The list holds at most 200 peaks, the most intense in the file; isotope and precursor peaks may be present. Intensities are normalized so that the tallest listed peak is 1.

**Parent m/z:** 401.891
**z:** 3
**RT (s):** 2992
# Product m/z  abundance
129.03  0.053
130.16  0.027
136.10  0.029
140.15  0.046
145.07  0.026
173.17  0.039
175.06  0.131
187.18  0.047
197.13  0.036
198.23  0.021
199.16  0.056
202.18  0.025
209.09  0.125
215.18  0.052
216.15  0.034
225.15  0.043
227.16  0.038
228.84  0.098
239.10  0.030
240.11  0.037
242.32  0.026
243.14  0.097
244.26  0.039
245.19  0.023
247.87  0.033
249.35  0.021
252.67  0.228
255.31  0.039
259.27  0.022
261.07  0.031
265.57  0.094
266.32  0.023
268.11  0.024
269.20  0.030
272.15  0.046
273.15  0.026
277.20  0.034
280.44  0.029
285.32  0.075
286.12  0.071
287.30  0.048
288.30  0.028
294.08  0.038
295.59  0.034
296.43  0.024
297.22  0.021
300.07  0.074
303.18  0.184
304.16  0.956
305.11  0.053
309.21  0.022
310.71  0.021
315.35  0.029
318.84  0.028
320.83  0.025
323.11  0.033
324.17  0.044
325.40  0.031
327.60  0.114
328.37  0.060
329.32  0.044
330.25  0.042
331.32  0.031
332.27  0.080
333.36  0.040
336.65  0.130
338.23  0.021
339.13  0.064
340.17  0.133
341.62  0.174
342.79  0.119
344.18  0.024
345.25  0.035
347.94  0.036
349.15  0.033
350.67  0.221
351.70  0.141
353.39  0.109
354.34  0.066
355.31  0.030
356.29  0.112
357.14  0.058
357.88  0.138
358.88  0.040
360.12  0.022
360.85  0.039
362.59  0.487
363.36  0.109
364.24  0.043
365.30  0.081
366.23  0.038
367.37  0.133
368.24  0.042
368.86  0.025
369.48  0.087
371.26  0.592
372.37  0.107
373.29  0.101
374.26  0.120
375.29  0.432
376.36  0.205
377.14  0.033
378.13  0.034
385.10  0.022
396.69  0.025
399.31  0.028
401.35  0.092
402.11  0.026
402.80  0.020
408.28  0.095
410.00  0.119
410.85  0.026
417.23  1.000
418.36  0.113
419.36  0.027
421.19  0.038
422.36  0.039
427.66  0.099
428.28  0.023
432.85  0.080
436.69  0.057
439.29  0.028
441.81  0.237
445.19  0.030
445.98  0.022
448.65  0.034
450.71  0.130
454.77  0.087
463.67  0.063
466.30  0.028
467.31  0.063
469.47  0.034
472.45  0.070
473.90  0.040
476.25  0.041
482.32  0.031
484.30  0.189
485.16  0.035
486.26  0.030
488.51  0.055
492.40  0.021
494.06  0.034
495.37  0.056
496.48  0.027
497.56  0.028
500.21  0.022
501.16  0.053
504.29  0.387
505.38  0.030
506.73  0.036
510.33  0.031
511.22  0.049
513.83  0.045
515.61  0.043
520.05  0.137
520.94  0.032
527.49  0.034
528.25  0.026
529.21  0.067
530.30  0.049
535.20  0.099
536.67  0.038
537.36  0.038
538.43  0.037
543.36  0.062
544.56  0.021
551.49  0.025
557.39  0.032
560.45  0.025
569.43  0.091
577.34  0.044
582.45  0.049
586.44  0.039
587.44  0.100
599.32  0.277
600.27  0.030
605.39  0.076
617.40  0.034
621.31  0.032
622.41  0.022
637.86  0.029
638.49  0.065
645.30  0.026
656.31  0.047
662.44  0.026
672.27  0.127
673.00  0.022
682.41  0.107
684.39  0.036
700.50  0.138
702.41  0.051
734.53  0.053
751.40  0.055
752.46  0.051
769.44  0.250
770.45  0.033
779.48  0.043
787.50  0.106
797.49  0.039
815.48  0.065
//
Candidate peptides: {"KLEIDTSIER": "very strong"}
Modified residues: none
Molecular formula: C51H90N14O19
Calculated mass: 1202.6507 Da
Explained intensity: 34%
Backbone bonds with an ion: 7 of 9
Species: Mesomycoplasma hyopneumoniae
Measured neutral mass: 1202.651 Da
Stretches of unproven order: K1-E3
Fragment matches: 175.06 -> y1; 209.09 -> y3(2+); 252.67 -> y4(2+); 303.18 -> y5(2+); 304.16 -> y2; 350.67 -> b6(2+); 371.26 -> b3; 372.37 -> b3+i; 417.23 -> y3; 418.36 -> y3+i; 450.71 -> b8(2+); 484.30 -> b4; 485.16 -> b4+i; 504.29 -> y4; 505.38 -> y4+i; 599.32 -> b5; 600.27 -> b5+i; 682.41 -> b6-H2O; 769.44 -> b7-H2O; 770.45 -> b7-H2O+i; 787.50 -> b7

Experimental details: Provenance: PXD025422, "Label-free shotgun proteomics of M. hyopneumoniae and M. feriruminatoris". Species listed for the study: Mesomycoplasma hyopneumoniae 232 and Mycoplasma feriruminatoris. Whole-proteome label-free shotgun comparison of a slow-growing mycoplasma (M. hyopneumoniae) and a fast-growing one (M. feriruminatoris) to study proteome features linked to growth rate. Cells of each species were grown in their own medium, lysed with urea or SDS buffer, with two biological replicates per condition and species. Recorded for this sample: strain: 232; material: cells; medium: Hayflick medium without glucose with 0.5% sodium pyruvate; time: 48 h growth. The digestion used trypsin. The mass spectrometer used was LTQ Orbitrap Velos, with CID as the fragmentation method. Fragment m/z values are accurate only to about 0.5.